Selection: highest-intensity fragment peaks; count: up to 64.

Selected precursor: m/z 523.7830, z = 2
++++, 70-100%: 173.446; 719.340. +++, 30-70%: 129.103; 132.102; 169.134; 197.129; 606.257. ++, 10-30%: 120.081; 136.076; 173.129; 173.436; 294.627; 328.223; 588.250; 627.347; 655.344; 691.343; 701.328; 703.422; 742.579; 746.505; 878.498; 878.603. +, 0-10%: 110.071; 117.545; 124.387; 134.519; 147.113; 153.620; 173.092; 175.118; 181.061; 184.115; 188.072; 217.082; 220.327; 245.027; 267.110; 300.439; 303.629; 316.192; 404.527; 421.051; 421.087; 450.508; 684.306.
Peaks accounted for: 132.102 (y1); 294.627 (b5-H2O^2); 303.629 (b5^2); 328.223 (y3); 588.250 (b5-H2O); 606.257 (b5); 655.344 (b6-CH4SO); 691.343 (a6); 701.328 (b6-H2O); 719.340 (b6)
Ranking:
- KENM(ox)SIPVI (0.90)
Precursor error: +3.5 ppm
Matched intensity: 38%
Bond coverage: 3 of 8
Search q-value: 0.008
Taxon: Homo sapiens

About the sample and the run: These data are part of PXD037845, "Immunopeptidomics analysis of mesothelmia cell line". The sample is from Homo sapiens. No enzymatic digestion preceded the measurement of these peptides. Recorded on Orbitrap Fusion.